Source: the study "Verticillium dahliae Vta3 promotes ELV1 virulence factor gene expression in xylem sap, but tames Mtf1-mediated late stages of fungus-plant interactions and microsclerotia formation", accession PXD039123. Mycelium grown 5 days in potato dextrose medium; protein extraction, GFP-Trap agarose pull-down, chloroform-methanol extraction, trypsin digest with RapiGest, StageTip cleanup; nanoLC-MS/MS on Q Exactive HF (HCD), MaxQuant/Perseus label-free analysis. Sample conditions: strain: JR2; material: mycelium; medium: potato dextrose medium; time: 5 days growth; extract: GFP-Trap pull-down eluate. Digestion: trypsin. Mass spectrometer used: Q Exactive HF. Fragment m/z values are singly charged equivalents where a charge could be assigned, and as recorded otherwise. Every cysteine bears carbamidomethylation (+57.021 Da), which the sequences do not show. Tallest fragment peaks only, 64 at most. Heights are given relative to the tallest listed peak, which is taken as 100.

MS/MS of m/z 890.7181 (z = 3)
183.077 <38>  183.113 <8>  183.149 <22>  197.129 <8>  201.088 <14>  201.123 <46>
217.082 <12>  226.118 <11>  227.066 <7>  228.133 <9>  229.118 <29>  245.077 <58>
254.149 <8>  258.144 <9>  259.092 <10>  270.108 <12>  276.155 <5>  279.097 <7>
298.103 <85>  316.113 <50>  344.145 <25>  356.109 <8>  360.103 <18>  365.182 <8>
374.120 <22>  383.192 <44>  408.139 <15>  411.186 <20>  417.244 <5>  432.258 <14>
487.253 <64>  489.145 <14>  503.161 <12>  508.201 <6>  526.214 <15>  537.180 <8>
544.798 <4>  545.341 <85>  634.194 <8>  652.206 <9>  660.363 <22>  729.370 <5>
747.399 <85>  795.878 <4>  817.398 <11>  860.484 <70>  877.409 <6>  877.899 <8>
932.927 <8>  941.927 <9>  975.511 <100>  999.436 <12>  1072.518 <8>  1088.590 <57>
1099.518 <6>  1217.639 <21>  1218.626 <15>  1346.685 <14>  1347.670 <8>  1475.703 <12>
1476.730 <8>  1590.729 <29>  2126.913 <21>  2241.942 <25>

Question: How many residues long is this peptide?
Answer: The peptide has 22 residues.

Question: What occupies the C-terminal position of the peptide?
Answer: The residue is lysine (K).

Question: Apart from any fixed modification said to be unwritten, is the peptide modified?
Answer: No.

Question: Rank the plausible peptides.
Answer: EADLDEDEYDEEEIDISDLREK
Confidence in the match: high

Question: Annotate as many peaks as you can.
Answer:
- 276.155: y2 +EK
- 432.258: y3 +R
- 545.341: y4 +L
- 660.363: y5 +D
- 747.399: y6 +S
- 860.484: y7 +I
- 975.511: y8 +D
- 1088.590: y9 +I
- 544.798: y9^2
- 1217.639: y10 +E
- 1346.685: y11 +E
- 1475.703: y12 +E
- 1590.729: y13 +D
- 795.878: y13^2
- 877.409: y14^2 +Y
- 941.927: y15^2 +E
- 999.436: y16^2 +D
- 2126.913: y17 +E
- 2241.942: y18 +D
- 201.088: b2 +EA
- 316.113: b3 +D
- 258.144: y2-H2O
- 729.370: y12-H2O^2
- 932.927: y15-H2O^2
- 183.077: b2-H2O
- 298.103: b3-H2O
- 411.186: b4-H2O
- 526.214: b5-H2O
- 183.113: internal IS-H2O
- 201.123: internal IS
- 217.082: internal DE-CO
- 227.066: internal DE-H2O
- 229.118: internal DL
- 245.077: internal DE
- 259.092: internal EE
- 279.097: internal YD
- 344.145: internal DLD
- 356.109: internal EDE-H2O
- 360.103: internal DED
- 374.120: internal EDE
- 408.139: internal DEY
- 489.145: internal DEDE
- 503.161: internal DEEE
- 537.180: internal EDEY

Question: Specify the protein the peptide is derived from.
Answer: Eukaryotic translation initiation factor 3 subunit B (PRT1, A0A2J8DTU9), residues 10 to 31.